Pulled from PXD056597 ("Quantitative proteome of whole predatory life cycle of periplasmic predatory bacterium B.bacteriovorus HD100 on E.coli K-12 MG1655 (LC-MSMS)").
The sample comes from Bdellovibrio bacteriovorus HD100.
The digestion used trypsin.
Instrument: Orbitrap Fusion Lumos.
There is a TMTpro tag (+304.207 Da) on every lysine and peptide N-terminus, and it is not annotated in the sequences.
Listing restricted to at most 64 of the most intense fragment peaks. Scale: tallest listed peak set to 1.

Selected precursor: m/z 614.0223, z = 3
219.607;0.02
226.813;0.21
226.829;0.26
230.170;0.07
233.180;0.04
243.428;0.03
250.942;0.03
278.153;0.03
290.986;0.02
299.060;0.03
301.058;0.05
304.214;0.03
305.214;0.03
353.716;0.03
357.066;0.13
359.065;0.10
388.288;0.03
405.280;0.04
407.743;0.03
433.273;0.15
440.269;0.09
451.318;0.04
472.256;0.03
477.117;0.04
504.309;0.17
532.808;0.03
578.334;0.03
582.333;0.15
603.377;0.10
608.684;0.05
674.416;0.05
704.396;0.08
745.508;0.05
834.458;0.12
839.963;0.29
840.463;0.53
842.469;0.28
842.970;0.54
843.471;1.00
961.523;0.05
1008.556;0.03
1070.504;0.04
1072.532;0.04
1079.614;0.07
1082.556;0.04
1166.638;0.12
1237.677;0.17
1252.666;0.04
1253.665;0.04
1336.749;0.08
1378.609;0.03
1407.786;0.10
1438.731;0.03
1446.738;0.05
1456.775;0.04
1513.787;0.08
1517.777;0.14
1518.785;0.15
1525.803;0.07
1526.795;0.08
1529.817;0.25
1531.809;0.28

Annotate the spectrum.
304.214 -> y2++ +KR, 440.269 -> y5++ +NSA, 1079.614 -> y7+ +AE, 1166.638 -> y8+ +S, 1237.677 -> y9+ +A, 1336.749 -> y10+ +V, 1407.786 -> y11+ +A, 704.396 -> y11++, 433.273 -> b1+ +Q, 504.309 -> b2+ +A, 603.377 -> b3+ +V, 674.416 -> b4+ +A, 961.523 -> b7+ +SAE, 405.280 -> a1+, 305.214 -> tag ion

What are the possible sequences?
* QAVASAENSAKR (0.99)

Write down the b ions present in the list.
b1, b2, b3, b4 and b7.

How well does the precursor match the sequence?
Using the theoretical m/z of 614.0226, one obtains an error of -0.5 ppm.